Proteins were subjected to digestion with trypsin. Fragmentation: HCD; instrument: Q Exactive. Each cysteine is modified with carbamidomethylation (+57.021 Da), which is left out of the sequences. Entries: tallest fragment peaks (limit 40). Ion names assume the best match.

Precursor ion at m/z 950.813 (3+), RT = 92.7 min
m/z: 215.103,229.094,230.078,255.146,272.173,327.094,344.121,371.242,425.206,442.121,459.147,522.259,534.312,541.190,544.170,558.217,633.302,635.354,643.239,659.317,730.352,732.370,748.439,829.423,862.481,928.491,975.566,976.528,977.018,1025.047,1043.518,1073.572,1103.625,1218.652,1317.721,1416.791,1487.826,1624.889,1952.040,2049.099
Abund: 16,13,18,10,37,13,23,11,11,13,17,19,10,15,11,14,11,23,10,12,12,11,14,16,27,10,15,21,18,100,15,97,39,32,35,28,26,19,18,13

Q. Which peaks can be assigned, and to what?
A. 272.17 y2 +PR, 371.24 y3 +V, 635.35 y5 +TY, 748.44 y6 +L, 862.48 y7 +N, 975.57 y8 +L, 1103.63 y9 +Q, 1218.65 y10 +D, 1317.72 y11 +V, 1416.79 y12 +V, 1487.83 y13 +A, 1624.89 y14 +H, 1952.04 y17 +PTE, 976.53 y17 2+, 2049.10 y18 +P, 1025.05 y18 2+, 1073.57 y19 2+ +P, 215.10 b2 +VD, 558.22 b5 +NND, 255.15 y2-NH3, 541.19 b5-NH3, 229.09 internal NN, 230.08 internal DN, 344.12 internal DNN, 425.21 internal PPTE, 459.15 internal DNND, 522.26 internal PPPTE, 633.30 internal PPTEHA, 659.32 internal PPPTEH

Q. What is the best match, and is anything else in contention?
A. VDNNDFPPPTEHAVVDQLNLTYVPR
Match confidence: 99%

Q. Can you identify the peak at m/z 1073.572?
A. Identity of m/z 1073.572: y19 2+ - the last 19 residues (PPPTEHAVVDQLNLTYVPR), charge 2+.

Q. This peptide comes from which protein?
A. Rhamnogalacturonan lyase domain-containing protein (kustd1699, Q1PZD9, Kuenenia stuttgartiensis), residues 111 to 135 (not unique: other genes encoding it, 1).